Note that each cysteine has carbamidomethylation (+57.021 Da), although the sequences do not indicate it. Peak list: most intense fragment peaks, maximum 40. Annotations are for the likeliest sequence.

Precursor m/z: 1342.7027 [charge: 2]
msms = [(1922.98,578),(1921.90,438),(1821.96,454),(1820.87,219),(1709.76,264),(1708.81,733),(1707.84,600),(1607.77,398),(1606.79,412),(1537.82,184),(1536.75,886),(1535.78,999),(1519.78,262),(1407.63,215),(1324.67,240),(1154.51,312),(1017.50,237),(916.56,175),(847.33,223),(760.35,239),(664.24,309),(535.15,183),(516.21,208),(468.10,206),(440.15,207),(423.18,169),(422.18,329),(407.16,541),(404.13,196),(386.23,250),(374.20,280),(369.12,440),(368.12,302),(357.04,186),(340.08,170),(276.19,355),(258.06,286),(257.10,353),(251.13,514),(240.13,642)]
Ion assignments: 251.13: a(2), 407.16: b(3), 535.15: b(4), 664.24: b(5), 760.35: y(7), 847.33: b(7)-NH3, 916.56: y(8), 1017.50: y(9), 1154.51: y(10), 1324.67: y(12), 1535.78: y(14), 1536.75: y(14) M+1, 1606.79: y(15), 1607.77: y(15) M+1, 1707.84: y(16), 1708.81: y(16) M+1, 1820.87: y(17), 1921.90: y(18), 1922.98: y(18) M+1
Leading candidate: MFQQEVTITAPNGLHTRPAAQFVK
Confidence: 0.99
Modified residues: none
Molecular formula: C120H190N34O34S
Backbone bonds with an ion: 13 of 23
Organism: Escherichia coli
Neutral mass: 2683.391 Da

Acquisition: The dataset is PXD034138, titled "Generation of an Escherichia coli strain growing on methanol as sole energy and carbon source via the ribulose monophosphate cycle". The sample was sourced from Escherichia coli. Conditions of this sample: material: cells. Digest: trypsin. Source instrument: Orbitrap Fusion Lumos. Fragment m/z values are accurate only to about 0.5.